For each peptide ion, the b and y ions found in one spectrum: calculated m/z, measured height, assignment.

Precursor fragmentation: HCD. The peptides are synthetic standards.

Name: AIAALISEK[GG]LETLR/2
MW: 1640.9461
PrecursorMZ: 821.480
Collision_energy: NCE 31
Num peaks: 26
175.119 7 y1
185.128 14 b2
256.166 40 b3
288.203 4 y2
327.203 58 b4
389.251 11 y3
440.287 42 b5
501.783 1 y7^2
518.293 12 y4
545.299 5 y8^2
553.371 9 b6
601.841 8 y9^2
631.377 11 y5
640.403 2 b7
658.383 6 y10^2
693.901 10 y11^2
729.420 11 y12^2
873.515 16 y6
1002.558 19 y7
1011.583 2 b9
1089.590 100 y8
1202.674 61 y9
1253.710 2 b11
1315.758 20 y10
1386.795 8 y11
1457.832 8 y12

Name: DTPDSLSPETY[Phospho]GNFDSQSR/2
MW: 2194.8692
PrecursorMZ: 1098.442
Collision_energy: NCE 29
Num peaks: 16
262.151 3 y2
477.242 14 y4
516.194 4 b5
592.269 6 y5
629.278 12 b6
716.310 13 b7
739.337 5 y6
740.791 25 y12^2
784.307 13 y13^2
910.401 20 y8
990.405 47 y17^2
1153.431 6 y9
1254.479 12 y10
1383.521 5 y11
1480.574 100 y12
1567.606 43 y13

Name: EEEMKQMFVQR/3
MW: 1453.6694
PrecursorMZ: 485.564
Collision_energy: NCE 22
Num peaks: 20
175.119 6 y1
201.627 10 y3^2
259.092 7 b2
275.161 17 y4^2
303.178 38 y2
340.681 5 y5^2
388.135 1 b3
402.246 100 y3
404.710 2 y6^2
453.688 1 b7^2
468.758 37 y7^2
534.278 29 y8^2
549.314 86 y4
598.799 40 y9^2
647.271 3 b5
663.321 6 y10^2
680.355 18 y5
775.329 2 b6
808.413 5 y6
906.370 2 b7

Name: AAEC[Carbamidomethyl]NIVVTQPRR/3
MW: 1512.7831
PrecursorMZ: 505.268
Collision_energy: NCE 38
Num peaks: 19
143.081 40 b2
175.119 41 y1
214.640 1 y3^2
272.124 7 b3
278.669 3 y4^2
329.193 21 y5^2
378.727 49 y6^2
428.262 100 y7^2
484.804 40 y8^2
541.825 60 y9^2
556.331 5 y4
621.840 79 y10^2
657.379 21 y5
686.362 57 y11^2
721.880 17 y12^2
756.448 23 y6
855.516 20 y7
968.600 4 y8
1082.643 2 y9

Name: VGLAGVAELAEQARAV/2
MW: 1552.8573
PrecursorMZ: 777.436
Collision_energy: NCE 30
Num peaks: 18
157.097 3 b2
270.181 24 b3
341.218 13 b4
345.224 9 y3
398.240 24 b5
416.262 10 y4
497.308 16 b6
544.320 9 y5
673.363 21 y6
697.388 7 b8
744.400 43 y7
810.472 3 b9
857.484 31 y8
986.527 39 y9
1057.564 100 y10
1156.632 15 y11
1213.654 46 y12
1284.691 13 y13

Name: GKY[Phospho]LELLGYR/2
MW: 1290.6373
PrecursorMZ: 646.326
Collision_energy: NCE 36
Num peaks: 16
175.119 30 y1
186.124 53 b2
338.182 8 y2
395.204 56 y3
429.153 58 b3
508.288 47 y4
542.237 14 b4
617.815 20 y9^2
621.372 64 y5
671.280 10 b5
750.414 71 y6
784.364 7 b6
863.499 87 y7
897.448 4 b7
954.470 2 b8
1106.528 100 y8

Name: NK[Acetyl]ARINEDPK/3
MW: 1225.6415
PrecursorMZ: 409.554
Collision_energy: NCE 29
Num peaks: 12
147.113 18 y1
244.166 100 y2
256.651 1 b4^2
285.156 13 b2
356.193 1 b3
370.214 1 b6^2
436.235 1 y7^2
471.754 3 y8^2
492.249 1 b8^2
512.294 3 b4
625.378 2 b5
739.421 2 b6

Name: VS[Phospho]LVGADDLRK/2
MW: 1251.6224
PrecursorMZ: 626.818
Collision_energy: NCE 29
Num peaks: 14
147.113 10 y1
267.074 3 b2
303.214 2 y2
359.198 5 y6^2
387.709 6 y7^2
416.298 19 y3
437.243 9 y8^2
493.785 4 y9^2
531.325 9 y4
646.352 16 y5
717.389 11 y6
774.410 100 y7
873.479 34 y8
986.563 5 y9

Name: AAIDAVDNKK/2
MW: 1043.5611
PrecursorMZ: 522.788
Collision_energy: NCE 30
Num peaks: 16
143.081 16 b2
147.113 13 y1
256.166 7 b3
275.208 5 y2
337.695 12 y6^2
371.193 8 b4
389.251 13 y3
395.209 10 y7^2
442.230 7 b5
451.751 35 y8^2
487.269 28 y9^2
504.278 18 y4
603.346 23 y5
674.383 88 y6
789.410 100 y7
902.494 27 y8

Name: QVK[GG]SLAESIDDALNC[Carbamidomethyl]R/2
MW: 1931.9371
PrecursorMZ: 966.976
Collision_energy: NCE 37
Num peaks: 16
175.119 17 y1
228.134 9 b2
335.150 10 y2
449.193 11 y3
470.272 23 b3
562.277 12 y4
633.314 100 y5
748.341 67 y6
863.368 27 y7
976.452 16 y8
1063.484 56 y9
1192.526 44 y10
1263.563 80 y11
1376.647 29 y12
1463.679 52 y13
1705.817 8 y14

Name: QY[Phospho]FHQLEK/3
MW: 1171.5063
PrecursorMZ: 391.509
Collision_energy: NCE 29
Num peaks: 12
147.113 100 y1
259.153 6 y4^2
276.155 52 y2
327.682 43 y5^2
328.615 56 b4^2
389.239 47 y3
392.644 3 b5^2
401.216 29 y6^2
517.298 33 y4
522.731 12 y7^2
654.357 12 y5
656.223 47 b4

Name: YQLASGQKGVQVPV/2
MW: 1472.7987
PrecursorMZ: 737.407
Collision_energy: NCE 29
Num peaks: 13
215.139 100 y2
292.129 25 b2
314.207 4 y3
405.213 9 b3
580.807 6 b11^2
876.457 4 b8
933.479 4 b9
998.563 6 y10
1032.547 9 b10
1069.600 4 y11
1160.606 10 b11
1182.684 7 y12
1259.674 30 b12

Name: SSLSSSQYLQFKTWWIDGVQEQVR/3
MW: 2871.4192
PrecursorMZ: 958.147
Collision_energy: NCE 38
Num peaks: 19
175.071 18 b2
175.119 23 y1
274.187 5 y2
288.155 5 b3
375.187 8 b4
402.246 15 y3
531.289 8 y4
659.347 18 y5
677.310 1 b7
758.416 6 y6
815.437 100 y7
822.928 1 y13^2
930.464 45 y8
1043.548 29 y9
1229.627 26 y10
1415.707 12 y11
1516.754 12 y12
1644.849 3 y13
1791.918 2 y14

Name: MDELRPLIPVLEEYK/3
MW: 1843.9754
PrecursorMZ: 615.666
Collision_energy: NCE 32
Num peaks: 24
147.113 11 y1
247.075 15 b2
310.176 33 y2
323.155 2 b5^2
371.681 13 b6^2
376.117 5 b3
428.223 14 b7^2
439.237 76 y7^2
484.765 8 b8^2
533.292 5 b9^2
645.302 15 b5
678.898 3 y11^2
681.345 64 y5
735.440 11 y12^2
742.355 2 b6
780.414 27 y6
799.961 22 y13^2
855.439 84 b7
857.475 46 y14^2
877.467 100 y7
968.523 64 b8
990.551 2 y8
1164.645 2 b10
1200.688 3 y10